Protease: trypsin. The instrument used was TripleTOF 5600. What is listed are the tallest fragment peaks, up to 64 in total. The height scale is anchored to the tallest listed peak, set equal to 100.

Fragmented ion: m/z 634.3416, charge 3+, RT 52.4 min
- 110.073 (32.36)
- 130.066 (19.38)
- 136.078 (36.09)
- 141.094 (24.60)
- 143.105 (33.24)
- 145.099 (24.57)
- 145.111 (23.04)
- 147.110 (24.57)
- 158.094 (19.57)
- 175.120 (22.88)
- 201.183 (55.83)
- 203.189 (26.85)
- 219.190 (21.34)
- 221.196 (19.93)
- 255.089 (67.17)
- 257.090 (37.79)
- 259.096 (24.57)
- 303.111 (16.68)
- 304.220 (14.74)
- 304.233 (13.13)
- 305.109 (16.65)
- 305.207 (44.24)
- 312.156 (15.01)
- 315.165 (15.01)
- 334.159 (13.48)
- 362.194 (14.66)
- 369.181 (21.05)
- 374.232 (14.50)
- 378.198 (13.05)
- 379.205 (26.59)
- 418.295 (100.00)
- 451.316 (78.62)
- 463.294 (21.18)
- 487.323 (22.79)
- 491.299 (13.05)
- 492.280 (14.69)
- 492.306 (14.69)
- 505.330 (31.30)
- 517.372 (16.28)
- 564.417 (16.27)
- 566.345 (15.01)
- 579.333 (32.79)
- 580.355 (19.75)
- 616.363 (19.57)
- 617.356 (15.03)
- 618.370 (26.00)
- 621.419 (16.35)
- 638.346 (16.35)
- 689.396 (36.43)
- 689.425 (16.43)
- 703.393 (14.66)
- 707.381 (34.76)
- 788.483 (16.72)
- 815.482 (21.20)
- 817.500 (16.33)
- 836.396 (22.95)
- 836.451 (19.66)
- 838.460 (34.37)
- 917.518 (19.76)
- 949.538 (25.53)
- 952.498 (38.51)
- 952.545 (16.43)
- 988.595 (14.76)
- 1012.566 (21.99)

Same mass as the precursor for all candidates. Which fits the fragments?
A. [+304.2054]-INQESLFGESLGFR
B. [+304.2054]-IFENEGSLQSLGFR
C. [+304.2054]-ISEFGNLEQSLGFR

It's C: [+304.2054]-ISEFGNLEQSLGFR. Matched b and y ions: 4 for A, 5 for B and 8 for C.

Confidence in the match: firm
Ions assigned: 158.094 -> y1-NH3, 175.120 -> y1, 379.205 -> y3, 418.295 -> b1, 487.323 -> b2-H2O, 505.330 -> b2, 579.333 -> y5, 616.363 -> b3-H2O, 707.381 -> y6, 838.460 -> b5, 952.498 -> b6